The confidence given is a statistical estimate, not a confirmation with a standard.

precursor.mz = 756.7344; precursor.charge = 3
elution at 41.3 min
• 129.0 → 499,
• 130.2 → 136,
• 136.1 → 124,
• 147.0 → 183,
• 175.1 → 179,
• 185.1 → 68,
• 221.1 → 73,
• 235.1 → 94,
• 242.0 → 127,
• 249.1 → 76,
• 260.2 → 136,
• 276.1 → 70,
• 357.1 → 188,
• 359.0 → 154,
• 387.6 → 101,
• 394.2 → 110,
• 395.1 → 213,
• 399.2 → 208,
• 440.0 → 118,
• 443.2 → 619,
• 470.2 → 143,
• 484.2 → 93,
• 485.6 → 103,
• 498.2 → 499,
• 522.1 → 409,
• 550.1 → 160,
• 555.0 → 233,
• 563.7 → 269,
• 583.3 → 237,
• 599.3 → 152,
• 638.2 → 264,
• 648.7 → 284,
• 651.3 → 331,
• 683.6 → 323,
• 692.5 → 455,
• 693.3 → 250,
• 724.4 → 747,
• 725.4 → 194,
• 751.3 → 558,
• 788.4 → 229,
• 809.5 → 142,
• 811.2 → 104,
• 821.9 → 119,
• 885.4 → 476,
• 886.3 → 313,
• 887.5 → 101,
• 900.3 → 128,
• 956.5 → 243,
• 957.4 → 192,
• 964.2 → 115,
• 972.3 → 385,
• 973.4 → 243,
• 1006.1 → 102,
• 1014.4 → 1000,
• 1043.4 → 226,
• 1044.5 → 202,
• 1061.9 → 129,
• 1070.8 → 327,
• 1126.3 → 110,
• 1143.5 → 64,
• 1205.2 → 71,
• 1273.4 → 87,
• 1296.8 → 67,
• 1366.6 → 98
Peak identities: y(1) (175.1); b(2) (242.0); y(2) (276.1); b(3) (357.1); b(7)(2+) (440.0); y(7)(2+) (443.2); b(4) (470.2); y(4) or y(9)(2+) (522.1); b(9)(2+) (563.7); y(16)(3+) (638.2); b(11)(2+) (648.7); y(5) (651.3); b(12)(2+) (692.5); y(6) (788.4); b(14)(2+) (809.5); y(7) (885.4); y(7) M+1 (886.3); y(15)(2+) (900.3); y(16)(2+) (956.5); y(8) (972.3); y(8) M+1 (973.4); y(17)(2+) (1014.4); y(9) (1043.4); y(18)(2+) (1070.8); b(9) (1126.3); b(11) (1296.8)
Possible peptides:
1. KLDLHRDFTVASPHEFVTR (99%)
Chemical formula: C102H158N30O29 | Theoretical neutral mass: 2267.1811 Da | Error: +0.1 ppm | Backbone bonds with an ion: 13 of 18 | Protein: acetyl-CoA carboxylase (LOC108715603, A0A1L8HZX3) | Position in protein: 195-213 | Organism: Xenopus laevis | Measured neutral mass: 2267.181 Da | Order taken from the database: H5-D7, F8-T9, E15-V17

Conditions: The sample was obtained from Xenopus laevis. Sample details: material: egg extract; extract: biotinylated H3.3 N-terminal tail peptide pull-down, streptavidin beads. Proteins were subjected to digestion with trypsin. Data were collected with HCD fragmentation on Orbitrap Fusion. MS2 resolution: low (0.5 m/z tolerance).